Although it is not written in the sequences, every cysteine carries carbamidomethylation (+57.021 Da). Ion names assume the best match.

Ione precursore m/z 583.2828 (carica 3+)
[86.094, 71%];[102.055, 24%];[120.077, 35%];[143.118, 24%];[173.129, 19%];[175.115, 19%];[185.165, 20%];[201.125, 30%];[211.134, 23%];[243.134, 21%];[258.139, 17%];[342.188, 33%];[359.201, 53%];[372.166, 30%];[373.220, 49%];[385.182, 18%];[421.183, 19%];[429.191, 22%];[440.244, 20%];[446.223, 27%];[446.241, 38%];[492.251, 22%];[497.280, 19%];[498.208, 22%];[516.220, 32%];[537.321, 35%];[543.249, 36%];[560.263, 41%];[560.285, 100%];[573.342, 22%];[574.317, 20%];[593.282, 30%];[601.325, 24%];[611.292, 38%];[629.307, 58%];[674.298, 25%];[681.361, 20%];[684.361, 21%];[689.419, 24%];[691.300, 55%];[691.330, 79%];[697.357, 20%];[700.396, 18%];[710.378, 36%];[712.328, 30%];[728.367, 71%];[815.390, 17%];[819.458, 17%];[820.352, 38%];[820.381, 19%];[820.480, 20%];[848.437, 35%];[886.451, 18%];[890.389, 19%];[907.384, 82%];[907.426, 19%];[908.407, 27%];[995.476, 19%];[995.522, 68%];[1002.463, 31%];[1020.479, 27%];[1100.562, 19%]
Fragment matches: {"y5": 560.285, "y8": 907.384, "y6": 691.330, "immonium L/I": 86.094, "b7": 728.367, "b6": 629.307, "y3": 359.201, "b6-H2O": 611.292, "y7": 820.352, "y4": 446.241, "y5-NH3": 543.249, "b7-H2O": 710.378, "b5": 516.220, "y9-H2O": 1002.463, "y9": 1020.479, "y6-NH3": 674.298, "immonium E": 102.055, "int. GLEE": 429.191, "b5-H2O": 498.208, "y1": 175.115, "b3": 258.139}
Best hit: SGLEELVLSEMNSPSR, 0.99
Mods: none
Molecular formula: C72H122N20O28S
Monoisotopic mass: 1746.8458 Da
Intensity explained: 46%
Cleavages seen: 11 of 15
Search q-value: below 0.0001
Source protein: GRIP1-associated protein 1 (GRIPAP1, Q4V328)
Location: 643-658
Protein's organism: Homo sapiens
Order taken from the database: S1-L3, P14-S15

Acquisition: The biological source of the sample is Homo sapiens. Sample conditions: material: induced pluripotent stem cells; strain: 32R1-P32. Proteins were proteolysed with trypsin. Analysis was carried out on TripleTOF 5600.